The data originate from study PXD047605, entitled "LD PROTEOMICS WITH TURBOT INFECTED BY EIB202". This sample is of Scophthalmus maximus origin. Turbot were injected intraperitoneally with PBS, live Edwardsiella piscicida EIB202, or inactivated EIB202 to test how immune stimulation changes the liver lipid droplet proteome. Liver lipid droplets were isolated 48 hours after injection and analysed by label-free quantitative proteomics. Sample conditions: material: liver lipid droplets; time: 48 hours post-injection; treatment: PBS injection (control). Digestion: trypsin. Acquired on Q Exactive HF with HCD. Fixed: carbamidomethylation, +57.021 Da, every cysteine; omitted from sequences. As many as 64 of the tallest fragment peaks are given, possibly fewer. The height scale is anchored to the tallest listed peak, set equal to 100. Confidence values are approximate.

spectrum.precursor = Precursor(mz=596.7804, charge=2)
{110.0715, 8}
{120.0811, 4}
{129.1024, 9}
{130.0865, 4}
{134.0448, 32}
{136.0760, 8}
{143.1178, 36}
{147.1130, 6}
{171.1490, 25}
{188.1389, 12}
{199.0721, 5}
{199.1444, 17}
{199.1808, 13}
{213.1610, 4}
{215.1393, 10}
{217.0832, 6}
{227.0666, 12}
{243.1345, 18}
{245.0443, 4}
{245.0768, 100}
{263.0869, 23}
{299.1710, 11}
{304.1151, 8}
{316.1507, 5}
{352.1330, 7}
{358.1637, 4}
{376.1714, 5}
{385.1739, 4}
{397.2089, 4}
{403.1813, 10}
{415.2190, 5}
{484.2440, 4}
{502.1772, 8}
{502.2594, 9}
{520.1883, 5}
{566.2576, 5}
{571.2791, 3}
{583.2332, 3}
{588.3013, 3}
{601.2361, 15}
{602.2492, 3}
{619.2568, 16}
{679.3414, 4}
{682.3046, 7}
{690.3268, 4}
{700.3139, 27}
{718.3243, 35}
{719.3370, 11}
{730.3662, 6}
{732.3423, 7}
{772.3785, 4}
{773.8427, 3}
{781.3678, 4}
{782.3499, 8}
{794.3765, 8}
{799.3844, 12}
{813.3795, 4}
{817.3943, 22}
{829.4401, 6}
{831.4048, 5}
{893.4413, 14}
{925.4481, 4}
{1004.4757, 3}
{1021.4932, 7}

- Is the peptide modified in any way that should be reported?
  No reportable modification.

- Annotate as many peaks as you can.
  134.0448: y_1; 263.0869: y_2; 376.1714: y_3; 199.1444: b_2; 415.2190: b_4; 718.3243: b_7; 817.3943: b_8; 245.0768: y_2-18; 358.1637: y_3-18; 397.2089: b_4-18; 484.2440: b_5-18; 700.3139: b_7-18; 799.3844: b_8-18; 171.1490: a_2; 690.3268: a_7; 199.0721: int SE-18; 213.1610: int VI; 215.1393: int IE-28; 217.0832: int SE; 243.1345: int IE; 304.1151: int SES; 316.1507: int VSE; 403.1813: int VSES

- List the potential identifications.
  VVSESSEVIED
Probability: 99%

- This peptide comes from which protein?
  Keratin 8 (LOC118316376, A0A8D2ZVV4), residues 629 to 639; it is shared, with other genes numbering 1.

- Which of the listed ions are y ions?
  y1, y2 and y3.

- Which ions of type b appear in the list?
  b2, b4, b7 and b8.

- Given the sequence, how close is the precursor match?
  The error is -3.7 ppm, given a calculated m/z of 596.7826.